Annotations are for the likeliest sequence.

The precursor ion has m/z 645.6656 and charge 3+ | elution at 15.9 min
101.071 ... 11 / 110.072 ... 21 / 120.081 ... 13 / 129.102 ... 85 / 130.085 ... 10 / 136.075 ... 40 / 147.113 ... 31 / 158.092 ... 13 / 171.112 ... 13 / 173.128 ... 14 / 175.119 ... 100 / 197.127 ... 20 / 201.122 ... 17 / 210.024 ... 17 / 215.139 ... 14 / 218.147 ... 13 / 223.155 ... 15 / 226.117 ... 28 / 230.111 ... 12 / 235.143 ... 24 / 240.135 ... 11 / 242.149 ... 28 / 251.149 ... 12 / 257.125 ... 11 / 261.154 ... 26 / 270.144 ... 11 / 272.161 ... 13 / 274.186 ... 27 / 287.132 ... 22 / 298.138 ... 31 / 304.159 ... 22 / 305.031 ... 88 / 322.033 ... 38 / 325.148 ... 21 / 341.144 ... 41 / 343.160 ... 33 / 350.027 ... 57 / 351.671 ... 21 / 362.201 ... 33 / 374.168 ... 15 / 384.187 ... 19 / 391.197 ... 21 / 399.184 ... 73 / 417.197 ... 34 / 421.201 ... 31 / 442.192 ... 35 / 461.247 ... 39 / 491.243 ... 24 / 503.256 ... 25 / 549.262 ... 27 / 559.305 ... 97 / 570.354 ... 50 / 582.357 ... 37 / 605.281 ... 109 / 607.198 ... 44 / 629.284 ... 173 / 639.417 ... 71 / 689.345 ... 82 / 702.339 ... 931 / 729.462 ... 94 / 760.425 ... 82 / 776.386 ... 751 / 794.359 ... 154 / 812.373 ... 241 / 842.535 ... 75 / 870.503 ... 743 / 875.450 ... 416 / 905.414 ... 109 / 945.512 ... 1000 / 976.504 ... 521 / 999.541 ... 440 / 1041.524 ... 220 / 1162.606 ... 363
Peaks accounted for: y1 = 147.113, y2 = 261.154, y3 = 362.201, y4 = 491.243, y5 = 605.281, y6 = 702.339, y6^2+ = 351.671, b3 = 391.197, b7 = 794.359, y1-H2O = 129.102, y1-NH3 = 130.085, y6-NH3^2+ = 343.160, y7-H2O = 812.373, b3-NH3 = 374.168, a2 = 235.143, Q immonium = 101.071, Y immonium = 136.075
First choice: VYQQSTSVVLQPNETNK (0.99)
PTMs: none
Share of listed intensity explained: 22%
Bond coverage: 8 of 16
From protein: SAC domain-containing protein (PPAR00522_LOCUS1288, A0A7S0URE1)
Neutral mass: 1933.975 Da

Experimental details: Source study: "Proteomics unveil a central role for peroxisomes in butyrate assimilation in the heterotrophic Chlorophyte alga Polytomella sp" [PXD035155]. Sample source (organism): Polytomella sp. SAG 198.80. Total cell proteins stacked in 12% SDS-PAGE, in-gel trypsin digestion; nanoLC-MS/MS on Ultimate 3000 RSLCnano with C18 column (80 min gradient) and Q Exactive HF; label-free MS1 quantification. Recorded for this sample: strain: SAG 198.80; material: cells; medium: HBP medium with butyrate (1 gC/L); time: exponential growth phase. Proteolysis: trypsin. The instrument used was Q Exactive HF.